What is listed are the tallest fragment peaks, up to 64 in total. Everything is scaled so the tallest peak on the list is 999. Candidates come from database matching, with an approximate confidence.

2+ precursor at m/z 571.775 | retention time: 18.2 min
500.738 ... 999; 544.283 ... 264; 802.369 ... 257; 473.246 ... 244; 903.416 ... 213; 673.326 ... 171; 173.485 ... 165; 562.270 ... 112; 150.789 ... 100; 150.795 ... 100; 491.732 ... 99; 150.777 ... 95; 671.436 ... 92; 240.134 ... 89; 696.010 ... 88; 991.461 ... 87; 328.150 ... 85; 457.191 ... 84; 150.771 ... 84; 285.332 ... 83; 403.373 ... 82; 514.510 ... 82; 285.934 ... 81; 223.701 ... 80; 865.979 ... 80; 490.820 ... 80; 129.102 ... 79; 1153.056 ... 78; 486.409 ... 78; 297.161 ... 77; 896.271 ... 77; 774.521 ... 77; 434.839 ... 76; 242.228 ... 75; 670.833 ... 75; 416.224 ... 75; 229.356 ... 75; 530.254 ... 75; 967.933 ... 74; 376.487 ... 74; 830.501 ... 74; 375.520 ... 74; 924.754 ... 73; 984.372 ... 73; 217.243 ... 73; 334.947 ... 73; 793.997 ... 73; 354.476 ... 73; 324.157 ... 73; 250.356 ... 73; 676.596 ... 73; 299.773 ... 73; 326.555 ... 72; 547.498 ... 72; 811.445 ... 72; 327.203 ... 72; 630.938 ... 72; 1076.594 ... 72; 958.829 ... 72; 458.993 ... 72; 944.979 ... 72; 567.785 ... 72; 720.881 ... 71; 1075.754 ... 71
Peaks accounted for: y10(2+) 500.738, y6 544.283, y8 802.369, y5 473.246, y9 903.416, y7 673.326, y10-18(2+) 491.732, b3 240.134, PTE internal 328.150, PTEE internal 457.191, y4 416.224
What it could be:
1) AAPTEEAGPSGR | 99%
Formula: C46H75N15O19 | Calculated monoisotopic mass: 1141.5364 Da | Bonds covered: 7 of 11 | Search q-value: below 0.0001

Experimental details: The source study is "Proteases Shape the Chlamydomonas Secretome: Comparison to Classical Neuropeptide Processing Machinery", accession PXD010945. Organism of origin: Chlamydomonas reinhardtii. Soluble mating secretome separated by SDS-PAGE, gel slices in-gel digested with trypsin; nanoUPLC C18 reversed-phase, 3-35% acetonitrile gradient, Orbitrap Fusion DDA; Mascot search. Sample conditions: material: soluble secretome of mating gametes; extract: SDS-PAGE gel slice, tryptic digest. Proteins were subjected to digestion with trypsin. The measurements were made on Orbitrap Fusion.